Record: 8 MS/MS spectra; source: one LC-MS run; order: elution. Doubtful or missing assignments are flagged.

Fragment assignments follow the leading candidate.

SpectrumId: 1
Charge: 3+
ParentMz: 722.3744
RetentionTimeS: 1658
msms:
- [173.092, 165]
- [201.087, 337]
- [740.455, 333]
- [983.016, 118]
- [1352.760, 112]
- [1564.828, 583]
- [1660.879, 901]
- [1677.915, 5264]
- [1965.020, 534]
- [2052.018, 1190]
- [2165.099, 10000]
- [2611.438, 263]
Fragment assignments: 740.46 -> y6, 1352.76 -> y11, 1677.92 -> y14, 1965.02 -> y17, 983.02 -> y17²⁺, 201.09 -> b2, 1660.88 -> y14-NH3, 173.09 -> a2, 2165.10 -> p
Assignment: AEATDPVEQRAQEAPRRQL (0.60)
Neutral mass: 2164.101 Da

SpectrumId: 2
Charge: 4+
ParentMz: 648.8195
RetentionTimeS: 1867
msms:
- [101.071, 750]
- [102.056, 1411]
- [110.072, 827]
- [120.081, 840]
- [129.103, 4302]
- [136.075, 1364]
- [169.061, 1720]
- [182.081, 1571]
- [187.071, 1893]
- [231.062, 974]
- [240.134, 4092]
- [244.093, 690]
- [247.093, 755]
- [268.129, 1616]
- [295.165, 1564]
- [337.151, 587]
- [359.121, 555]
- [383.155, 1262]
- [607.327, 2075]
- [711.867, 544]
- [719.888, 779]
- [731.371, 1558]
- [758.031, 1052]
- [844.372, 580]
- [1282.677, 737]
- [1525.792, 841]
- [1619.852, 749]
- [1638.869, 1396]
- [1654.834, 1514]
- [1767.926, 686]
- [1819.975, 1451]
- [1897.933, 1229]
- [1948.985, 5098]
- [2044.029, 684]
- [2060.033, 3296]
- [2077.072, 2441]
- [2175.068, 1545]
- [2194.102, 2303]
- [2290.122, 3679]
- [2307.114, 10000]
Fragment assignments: 182.08 -> y1, 295.17 -> y2, 1619.85 -> y14, 1819.98 -> y16, 607.33 -> y16³⁺, 2077.07 -> y18, 731.37 -> y19³⁺, 2307.11 -> y20, 187.07 -> b2, 2060.03 -> y18-NH3, 2175.07 -> y19-NH3, 169.06 -> b2-H2O, 268.13 -> b3-H2O, 383.16 -> b4-H2O, 102.06 -> a1, 231.06 -> DD internal, 244.09 -> DQ internal, 359.12 -> DDQ internal, 101.07 -> Q immonium, 136.08 -> Y immonium
Assignment: EGVDDQESLRPSNQQASKEAKIY (0.90)
Precursor error: +1.0 ppm; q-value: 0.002; Neutral mass: 2591.249 Da

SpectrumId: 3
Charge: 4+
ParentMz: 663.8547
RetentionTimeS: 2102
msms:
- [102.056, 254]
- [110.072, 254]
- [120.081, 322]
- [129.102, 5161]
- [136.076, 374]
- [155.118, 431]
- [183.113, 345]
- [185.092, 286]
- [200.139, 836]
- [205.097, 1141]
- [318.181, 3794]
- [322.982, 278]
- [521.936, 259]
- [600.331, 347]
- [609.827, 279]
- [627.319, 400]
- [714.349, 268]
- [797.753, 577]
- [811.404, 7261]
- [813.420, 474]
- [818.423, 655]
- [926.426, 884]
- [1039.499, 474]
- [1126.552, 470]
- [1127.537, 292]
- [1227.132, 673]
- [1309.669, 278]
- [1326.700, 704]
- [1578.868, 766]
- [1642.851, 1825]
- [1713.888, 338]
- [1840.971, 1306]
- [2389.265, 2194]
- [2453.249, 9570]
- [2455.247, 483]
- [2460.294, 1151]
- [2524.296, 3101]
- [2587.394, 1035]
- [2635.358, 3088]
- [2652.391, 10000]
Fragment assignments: 627.32 -> y5, 714.35 -> y6, 811.40 -> y7, 926.43 -> y8, 1039.50 -> y9, 1126.55 -> y10, 2453.25 -> y22, 1227.13 -> y22²⁺, 818.42 -> y22³⁺, 2524.30 -> y23, 200.14 -> b2, 2389.27 -> y22-CH4SO, 2460.29 -> y23-CH4SO, 183.11 -> b2-NH3, 1326.70 -> p²⁺, 2652.39 -> p, 185.09 -> PS internal, 110.07 -> H immonium
Assignment: KAPSGRM[Oxidation]SVLKNLQSLDPSHRISD (0.90)
Precursor error: +3.1 ppm; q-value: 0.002; Neutral mass: 2651.390 Da

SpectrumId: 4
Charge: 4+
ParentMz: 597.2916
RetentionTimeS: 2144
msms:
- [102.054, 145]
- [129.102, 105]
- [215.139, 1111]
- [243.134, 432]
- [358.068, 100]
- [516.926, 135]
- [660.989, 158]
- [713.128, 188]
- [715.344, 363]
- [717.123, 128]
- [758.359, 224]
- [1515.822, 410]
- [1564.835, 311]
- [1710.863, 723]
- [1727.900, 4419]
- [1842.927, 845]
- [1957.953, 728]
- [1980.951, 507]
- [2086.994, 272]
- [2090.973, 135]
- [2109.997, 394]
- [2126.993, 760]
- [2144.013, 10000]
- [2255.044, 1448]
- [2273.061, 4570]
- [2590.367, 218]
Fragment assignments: 1515.82 -> y12, 1727.90 -> y14, 1842.93 -> y15, 1957.95 -> y16, 2086.99 -> y17, 2144.01 -> y18, 715.34 -> y18³⁺, 2273.06 -> y19, 758.36 -> y19³⁺, 243.13 -> b2, 1710.86 -> y14-NH3, 2126.99 -> y18-NH3, 2255.04 -> y19-H2O, 215.14 -> a2, 102.05 -> E immonium
Assignment: LEGEDDPDRSMKLSFRTRAY (0.90)
Precursor error: -0.4 ppm; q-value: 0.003; Neutral mass: 2385.137 Da

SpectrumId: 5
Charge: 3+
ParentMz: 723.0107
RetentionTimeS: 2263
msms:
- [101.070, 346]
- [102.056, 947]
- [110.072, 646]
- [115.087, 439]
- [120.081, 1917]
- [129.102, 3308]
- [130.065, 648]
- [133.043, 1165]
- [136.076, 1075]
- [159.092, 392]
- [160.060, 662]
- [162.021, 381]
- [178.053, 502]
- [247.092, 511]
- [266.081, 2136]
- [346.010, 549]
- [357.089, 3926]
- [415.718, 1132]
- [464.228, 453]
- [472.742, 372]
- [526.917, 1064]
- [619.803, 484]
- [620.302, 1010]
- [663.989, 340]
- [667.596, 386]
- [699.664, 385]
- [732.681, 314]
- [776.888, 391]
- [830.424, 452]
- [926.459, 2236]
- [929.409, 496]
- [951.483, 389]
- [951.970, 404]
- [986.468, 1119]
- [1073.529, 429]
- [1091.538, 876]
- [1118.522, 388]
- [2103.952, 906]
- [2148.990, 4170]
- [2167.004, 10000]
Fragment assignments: 266.08 -> y2, 929.41 -> y7, 830.42 -> b7, 415.72 -> b7²⁺, 472.74 -> b8²⁺, 1091.54 -> b9, 619.80 -> b10²⁺, 776.89 -> b12²⁺, 951.48 -> b15²⁺, 926.46 -> b8-H2O, 464.23 -> b8-NH3²⁺, 1073.53 -> b9-H2O, 986.47 -> b16-NH3²⁺, 102.06 -> a1, 2167.00 -> p, 120.08 -> F immonium, 133.04 -> C(cam) immonium, 159.09 -> W immonium
Assignment: ERKAGC[Carbamidomethyl]KNFFWKTFTSC[Carbamidomethyl] (0.90)
Precursor error: -1.7 ppm; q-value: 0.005; Neutral mass: 2166.010 Da

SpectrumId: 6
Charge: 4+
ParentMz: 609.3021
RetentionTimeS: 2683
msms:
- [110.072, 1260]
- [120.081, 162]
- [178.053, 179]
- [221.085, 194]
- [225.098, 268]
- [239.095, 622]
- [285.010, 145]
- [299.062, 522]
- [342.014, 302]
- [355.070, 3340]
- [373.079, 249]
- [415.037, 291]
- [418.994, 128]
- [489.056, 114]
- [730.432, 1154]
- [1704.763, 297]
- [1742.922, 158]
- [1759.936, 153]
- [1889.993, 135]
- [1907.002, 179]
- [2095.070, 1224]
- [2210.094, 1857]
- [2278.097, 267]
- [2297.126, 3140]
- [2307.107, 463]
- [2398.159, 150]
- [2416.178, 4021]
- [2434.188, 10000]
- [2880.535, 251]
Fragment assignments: 730.43 -> y6, 1759.94 -> y15, 1907.00 -> y16, 2095.07 -> y18, 2210.09 -> y19, 2297.13 -> y20, 225.10 -> b2, 1704.76 -> b15, 1742.92 -> y15-NH3, 1889.99 -> y16-NH3, 2434.19 -> p, 110.07 -> H immonium, 120.08 -> F immonium
Assignment: HSDGMFTSELSRLQDSARLQR (0.90)
Precursor error: -1.1 ppm; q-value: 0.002; Neutral mass: 2433.179 Da

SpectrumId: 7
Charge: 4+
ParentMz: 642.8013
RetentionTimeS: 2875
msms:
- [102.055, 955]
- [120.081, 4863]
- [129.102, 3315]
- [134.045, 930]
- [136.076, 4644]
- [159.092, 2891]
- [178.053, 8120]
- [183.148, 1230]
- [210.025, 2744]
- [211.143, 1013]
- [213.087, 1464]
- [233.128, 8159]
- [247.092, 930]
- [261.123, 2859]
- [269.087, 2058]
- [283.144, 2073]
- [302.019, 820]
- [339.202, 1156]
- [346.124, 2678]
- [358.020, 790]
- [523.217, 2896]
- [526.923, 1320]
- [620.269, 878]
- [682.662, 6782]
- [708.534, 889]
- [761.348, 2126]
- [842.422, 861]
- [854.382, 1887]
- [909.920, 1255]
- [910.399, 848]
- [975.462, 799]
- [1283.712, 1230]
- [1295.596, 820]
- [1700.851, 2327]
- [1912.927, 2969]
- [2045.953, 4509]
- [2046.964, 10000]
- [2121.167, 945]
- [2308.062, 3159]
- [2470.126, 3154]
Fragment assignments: 134.05 -> y1, 346.12 -> y3, 761.35 -> y13²⁺, 854.38 -> y14²⁺, 2045.95 -> y17, 682.66 -> y17³⁺, 2308.06 -> y19, 261.12 -> b2, 523.22 -> b4, 620.27 -> b5, 233.13 -> a2, 183.15 -> PL-CO internal, 211.14 -> PL internal, 213.09 -> DP internal, 339.20 -> PLQ internal, 102.06 -> E immonium, 120.08 -> F immonium, 136.08 -> Y immonium, 159.09 -> W immonium, 2046.96 -> y17+i
Assignment: PYFDPLQWKNSDFEKRGNPDD (0.90)
Precursor error: +1.7 ppm; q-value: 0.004; Neutral mass: 2567.176 Da

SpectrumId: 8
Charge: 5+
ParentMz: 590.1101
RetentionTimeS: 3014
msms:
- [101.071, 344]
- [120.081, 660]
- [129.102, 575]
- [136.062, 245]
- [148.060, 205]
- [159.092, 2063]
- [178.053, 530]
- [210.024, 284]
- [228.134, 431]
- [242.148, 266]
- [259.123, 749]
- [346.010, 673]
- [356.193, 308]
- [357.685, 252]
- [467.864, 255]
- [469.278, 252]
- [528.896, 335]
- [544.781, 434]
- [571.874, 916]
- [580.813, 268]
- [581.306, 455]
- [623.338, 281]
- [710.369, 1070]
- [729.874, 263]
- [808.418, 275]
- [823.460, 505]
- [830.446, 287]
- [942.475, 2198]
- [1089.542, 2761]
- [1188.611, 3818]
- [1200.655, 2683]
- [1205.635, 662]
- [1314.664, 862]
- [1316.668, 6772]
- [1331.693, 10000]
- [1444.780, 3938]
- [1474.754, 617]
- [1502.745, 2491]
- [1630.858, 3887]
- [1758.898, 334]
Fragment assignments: 1200.66 -> y10, 1331.69 -> y11, 1444.78 -> y12, 1630.86 -> y13, 942.48 -> b8, 1089.54 -> b9, 1188.61 -> b10, 1316.67 -> b11, 1502.75 -> b12, 808.42 -> b13²⁺, 1314.66 -> y11-NH3, 1474.75 -> a12, 228.13 -> VQ internal, 101.07 -> Q immonium, 120.08 -> F immonium, 159.09 -> W immonium
Assignment: LDSRRAQDFVQWLMNTKRNRNNIA (0.90)
Precursor error: -0.5 ppm; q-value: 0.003; Neutral mass: 2945.514 Da

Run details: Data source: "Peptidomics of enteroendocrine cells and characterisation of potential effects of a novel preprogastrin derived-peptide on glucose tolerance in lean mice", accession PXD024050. Material from Mus musculus was analysed. Digestion: none; peptides measured without protease treatment. Data were collected on Q Exactive.